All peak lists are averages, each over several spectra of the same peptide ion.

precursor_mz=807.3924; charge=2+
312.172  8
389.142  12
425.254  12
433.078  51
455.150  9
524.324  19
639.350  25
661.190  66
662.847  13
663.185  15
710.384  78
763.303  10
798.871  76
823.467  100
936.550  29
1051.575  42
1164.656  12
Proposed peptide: C(cam)EC(cam)LDILADVLHR - 0.99
Bond coverage: 10 of 12; Stretches of unproven order: C1-E2, H12-R13
Interpreted peaks: 312.172 y2; 425.254 y3; 524.324 y4; 639.350 y5; 710.384 y6; 823.467 y7; 936.550 y8; 1051.575 y9; 1164.656 y10; 662.847 y11 2+; 798.871 parent-NH3 2+; 389.142 int C(cam)LD

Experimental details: The biological source of the sample is Zea mays. The data were collected using CID fragmentation.